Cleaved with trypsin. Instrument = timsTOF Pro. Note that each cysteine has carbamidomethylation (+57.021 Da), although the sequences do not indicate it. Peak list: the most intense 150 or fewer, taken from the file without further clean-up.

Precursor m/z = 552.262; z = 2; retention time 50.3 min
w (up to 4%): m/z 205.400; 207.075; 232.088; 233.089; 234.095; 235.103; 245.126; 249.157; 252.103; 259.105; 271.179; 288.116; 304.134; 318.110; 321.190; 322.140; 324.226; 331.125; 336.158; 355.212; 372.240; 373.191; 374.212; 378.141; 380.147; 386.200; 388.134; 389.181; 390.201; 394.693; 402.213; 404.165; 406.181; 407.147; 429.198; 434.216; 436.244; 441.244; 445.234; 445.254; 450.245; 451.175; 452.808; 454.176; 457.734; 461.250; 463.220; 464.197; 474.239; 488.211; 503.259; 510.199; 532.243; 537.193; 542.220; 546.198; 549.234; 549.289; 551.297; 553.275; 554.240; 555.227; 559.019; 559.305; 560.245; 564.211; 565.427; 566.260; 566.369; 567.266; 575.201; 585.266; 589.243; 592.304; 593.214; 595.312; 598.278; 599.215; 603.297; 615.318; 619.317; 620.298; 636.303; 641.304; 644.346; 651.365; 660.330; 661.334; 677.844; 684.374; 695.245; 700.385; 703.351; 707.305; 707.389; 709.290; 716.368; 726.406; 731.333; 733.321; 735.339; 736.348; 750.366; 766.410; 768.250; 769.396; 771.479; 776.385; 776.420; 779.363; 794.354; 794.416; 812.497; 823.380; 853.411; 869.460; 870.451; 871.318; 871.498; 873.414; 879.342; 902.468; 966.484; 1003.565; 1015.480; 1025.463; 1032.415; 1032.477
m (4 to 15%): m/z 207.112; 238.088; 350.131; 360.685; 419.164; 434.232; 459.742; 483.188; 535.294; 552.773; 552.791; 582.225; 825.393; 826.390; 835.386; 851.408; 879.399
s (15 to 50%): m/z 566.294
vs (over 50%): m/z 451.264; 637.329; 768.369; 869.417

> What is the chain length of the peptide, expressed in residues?
It contains 9 residues.

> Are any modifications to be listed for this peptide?
No modification to report.

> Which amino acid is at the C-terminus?
Arginine [R].

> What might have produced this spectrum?
AYTMADYLR, 0.99

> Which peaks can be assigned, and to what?
207.112 a2, 271.179 y2-NH3, 304.134 int TMA, 318.110 int MAD, 336.158 b3, 350.131 int ADY, 434.232 y3-NH3, 451.264 y3, 463.220 int ADYL, 566.294 y4, 619.317 y5-H2O, 620.298 y5-NH3, 637.329 y5, 750.366 y6-H2O, 768.369 y6, 851.408 y7-H2O, 869.417 y7, 1032.477 y8